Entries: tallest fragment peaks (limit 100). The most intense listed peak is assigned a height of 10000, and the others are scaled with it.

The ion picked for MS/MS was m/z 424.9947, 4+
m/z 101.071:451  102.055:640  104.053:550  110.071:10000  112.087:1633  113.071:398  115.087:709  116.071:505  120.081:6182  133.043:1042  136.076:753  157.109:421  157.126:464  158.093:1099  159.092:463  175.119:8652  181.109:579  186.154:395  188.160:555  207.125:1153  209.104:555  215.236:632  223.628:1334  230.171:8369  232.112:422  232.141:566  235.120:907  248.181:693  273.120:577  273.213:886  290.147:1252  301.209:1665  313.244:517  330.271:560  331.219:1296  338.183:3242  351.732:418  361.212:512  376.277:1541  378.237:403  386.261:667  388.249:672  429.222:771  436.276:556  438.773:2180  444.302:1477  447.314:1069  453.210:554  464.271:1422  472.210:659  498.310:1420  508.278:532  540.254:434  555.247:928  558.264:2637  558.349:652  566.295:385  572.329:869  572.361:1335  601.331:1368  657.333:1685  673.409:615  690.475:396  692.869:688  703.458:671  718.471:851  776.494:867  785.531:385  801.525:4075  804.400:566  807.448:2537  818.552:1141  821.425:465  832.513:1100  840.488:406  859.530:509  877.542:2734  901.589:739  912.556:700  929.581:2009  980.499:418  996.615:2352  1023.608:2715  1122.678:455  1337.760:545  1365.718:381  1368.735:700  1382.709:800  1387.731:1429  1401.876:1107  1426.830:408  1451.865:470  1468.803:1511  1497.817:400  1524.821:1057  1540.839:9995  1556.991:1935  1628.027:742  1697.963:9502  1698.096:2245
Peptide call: (+229.16)-MK(+229.16)GTFVERDR
Conf.: near certain, 99%
Molecular formula: C68[13C]8H127N19[15N]2O20S; Calculated mass: 1695.9496 Da; Bond coverage: 9 of 9; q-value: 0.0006; Taxon: Homo sapiens
Marked peaks: 102.055 -> imm E; 104.053 -> imm M; 112.087 -> imm R-NH3; 120.081 -> imm F; 157.109 -> y1-H2O; 158.093 -> y1-NH3; 175.119 -> y1; 223.628 -> y3++; 230.171 -> intact tag; 273.120 -> y2-NH3; 290.147 -> y2; 361.212 -> b1; 388.249 -> b3++; 429.222 -> y3-NH3; 438.773 -> b4++; 558.264 -> y4-NH3; 657.333 -> y5-NH3; 690.475 -> a2; 718.471 -> b2; 804.400 -> y6-NH3; 821.425 -> y6; 1023.608 -> b5; 1122.678 -> b6

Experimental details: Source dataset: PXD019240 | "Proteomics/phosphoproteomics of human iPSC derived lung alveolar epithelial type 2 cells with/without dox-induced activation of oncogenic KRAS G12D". Sample: Homo sapiens. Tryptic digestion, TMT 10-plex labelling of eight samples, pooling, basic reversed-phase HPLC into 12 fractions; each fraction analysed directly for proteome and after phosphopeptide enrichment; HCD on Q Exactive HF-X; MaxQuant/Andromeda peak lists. Conditions of this sample: strain: iPSC line with NKX2-1 GFP and SFTPC tdTomato reporters; material: iPSC-derived alveolar epithelial type 2 cells; genotype: doxycycline-inducible KRAS G12D in AAVS1; extract: whole proteome; tmt mix: doxycycline vs vehicle. Protease used: trypsin. Acquired on Q Exactive HF-X. Where isotope peaks gave a fragment's charge, it was converted to its singly charged m/z.